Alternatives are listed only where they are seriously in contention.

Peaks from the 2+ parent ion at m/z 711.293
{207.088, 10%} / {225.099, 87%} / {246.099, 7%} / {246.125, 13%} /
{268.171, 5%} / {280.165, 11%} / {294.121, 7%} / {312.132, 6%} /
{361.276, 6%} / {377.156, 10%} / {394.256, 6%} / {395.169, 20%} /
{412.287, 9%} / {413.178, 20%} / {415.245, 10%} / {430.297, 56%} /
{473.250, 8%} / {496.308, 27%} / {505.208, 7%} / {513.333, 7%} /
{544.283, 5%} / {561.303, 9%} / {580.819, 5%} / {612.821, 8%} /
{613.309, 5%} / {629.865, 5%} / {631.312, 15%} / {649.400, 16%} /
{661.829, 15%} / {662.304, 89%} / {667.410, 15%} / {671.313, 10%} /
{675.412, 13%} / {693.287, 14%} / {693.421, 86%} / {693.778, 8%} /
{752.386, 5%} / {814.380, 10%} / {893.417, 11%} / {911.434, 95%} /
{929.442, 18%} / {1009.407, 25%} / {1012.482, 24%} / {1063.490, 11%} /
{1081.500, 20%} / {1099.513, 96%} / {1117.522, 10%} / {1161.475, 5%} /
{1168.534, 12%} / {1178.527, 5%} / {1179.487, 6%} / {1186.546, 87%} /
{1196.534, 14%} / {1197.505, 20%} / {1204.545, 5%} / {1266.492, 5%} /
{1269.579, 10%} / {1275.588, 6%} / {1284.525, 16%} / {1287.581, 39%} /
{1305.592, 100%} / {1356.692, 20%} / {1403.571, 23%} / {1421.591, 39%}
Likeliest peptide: HSSTPNS[+79.9663]SEFSR[+6.0201]
Confidence: 95%
Formula: C48[13C]6H83N18O25P
Calculated mass: 1420.5716 Da
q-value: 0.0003
Protein match: Protein SREK1IP1 (SREK1IP1, Q8N9Q2)
Protein positions: 143-154
Organism: Homo sapiens
Order not shown by the fragments: P5-S7, S11-R12
Ion assignments: 268.171 y2, 415.245 y3, 544.283 y4, 631.312 y5, 1009.407 y8, 505.208 y8²⁺, 1197.505 y10, 1284.525 y11, 225.099 b2, 312.132 b3, 413.178 b4, 613.309 y5-H2O, 814.380 y7-H3PO4, 911.434 y8-H3PO4, 1012.482 y9-H3PO4, 1099.513 y10-H3PO4, 1179.487 y10-H2O, 1186.546 y11-H3PO4, 207.088 b2-H2O, 294.121 b3-H2O, 395.169 b4-H2O, 693.287 b7-H3PO4, 662.304 precursor-H3PO4²⁺, 1421.591 precursor

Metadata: Source organism: Homo sapiens. Proteins were proteolysed with trypsin. Instrument = Q Exactive HF-X. Multiply charged fragments may be listed at their singly charged m/z, since the data were charge-deconvoluted.